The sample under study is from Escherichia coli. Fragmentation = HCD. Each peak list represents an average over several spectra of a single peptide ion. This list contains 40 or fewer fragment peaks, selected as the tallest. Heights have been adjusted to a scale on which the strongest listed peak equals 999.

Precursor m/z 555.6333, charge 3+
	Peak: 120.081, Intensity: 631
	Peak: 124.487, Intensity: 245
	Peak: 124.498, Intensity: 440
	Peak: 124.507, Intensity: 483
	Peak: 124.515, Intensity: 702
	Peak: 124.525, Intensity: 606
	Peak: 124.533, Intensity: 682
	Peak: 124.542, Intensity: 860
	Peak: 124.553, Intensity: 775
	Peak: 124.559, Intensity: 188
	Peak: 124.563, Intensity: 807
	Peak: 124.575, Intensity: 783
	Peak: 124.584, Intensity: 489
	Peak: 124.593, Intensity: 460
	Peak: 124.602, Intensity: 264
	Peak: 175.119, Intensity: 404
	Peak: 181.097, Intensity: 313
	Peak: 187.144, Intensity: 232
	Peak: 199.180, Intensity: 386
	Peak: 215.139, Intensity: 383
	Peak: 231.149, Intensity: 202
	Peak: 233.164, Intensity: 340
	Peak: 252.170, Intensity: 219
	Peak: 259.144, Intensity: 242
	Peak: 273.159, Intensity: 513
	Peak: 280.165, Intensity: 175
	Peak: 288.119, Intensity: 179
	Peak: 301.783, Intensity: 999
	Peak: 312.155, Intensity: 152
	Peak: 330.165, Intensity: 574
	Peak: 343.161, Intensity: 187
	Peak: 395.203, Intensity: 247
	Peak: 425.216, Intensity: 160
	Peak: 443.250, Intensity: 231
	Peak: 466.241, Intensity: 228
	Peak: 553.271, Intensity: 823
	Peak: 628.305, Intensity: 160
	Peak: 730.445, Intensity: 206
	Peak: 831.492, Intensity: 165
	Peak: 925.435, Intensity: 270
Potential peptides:
- ADTLLILGDSLSAGYR [highly likely]
PTMs: none; Calculated mass: 1663.8781 Da; Intensity explained: 13%; Bond coverage: 6 of 15; Protein: Thioesterase 1/protease 1/lysophospholipase L1 (tesA, P0ADA1); Protein positions: 27-42; Organism: Escherichia coli; Order not fixed by the main ion series: A1-T3, G8-L11, G14-Y15
Annotated peaks: 175.119 y1, 395.203 y3, 466.241 y4, 553.271 y5, 925.435 y9, 288.119 b3